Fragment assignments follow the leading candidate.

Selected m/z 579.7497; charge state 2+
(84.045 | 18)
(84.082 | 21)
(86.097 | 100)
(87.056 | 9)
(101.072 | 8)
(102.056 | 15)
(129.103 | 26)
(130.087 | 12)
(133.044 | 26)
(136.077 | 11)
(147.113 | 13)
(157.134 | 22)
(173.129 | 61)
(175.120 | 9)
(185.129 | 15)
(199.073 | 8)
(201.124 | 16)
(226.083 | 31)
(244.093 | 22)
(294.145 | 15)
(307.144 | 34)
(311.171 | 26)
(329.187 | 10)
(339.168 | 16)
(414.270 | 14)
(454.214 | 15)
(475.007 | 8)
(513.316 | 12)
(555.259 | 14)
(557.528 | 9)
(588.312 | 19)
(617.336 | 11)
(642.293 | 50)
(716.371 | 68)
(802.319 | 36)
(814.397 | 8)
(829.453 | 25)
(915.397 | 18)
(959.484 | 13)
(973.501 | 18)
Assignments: 147.113 [y1], 307.144 [y2], 454.214 [y3], 555.259 [y4], 642.293 [y5], 802.319 [y6], 915.397 [y7], 244.093 [b2], 129.103 [y1-H2O], 130.087 [y1-NH3], 226.083 [b2-H2O], 339.168 [b3-H2O], 102.056 [a1], 329.187 [a3], 84.045 [imm(E-H2O)], 84.082 [imm(K-NH3)], 86.097 [imm(L/I)], 87.056 [imm(N)], 133.044 [imm(C(cam))]
Peptide call: ENLC(+57.02)STFC(+57.02)K 99%
Precursor mass error: +0.3 ppm
Explained intensity: 55%
Backbone bonds with an ion: 7 of 8
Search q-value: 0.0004
Source protein: Alpha-S2-casein (CSN1S2, P02663)
Residues: 48-56
Organism: Bos taurus

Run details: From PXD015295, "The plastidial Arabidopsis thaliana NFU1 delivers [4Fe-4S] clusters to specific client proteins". The sample analysed here came from Arabidopsis thaliana. Recorded for this sample: material: seedlings; time: 14 days; extract: anti-GFP co-immunoprecipitate. The protease here was trypsin. Analysis was carried out on Q Exactive. Where isotope peaks gave a fragment's charge, it was converted to its singly charged m/z.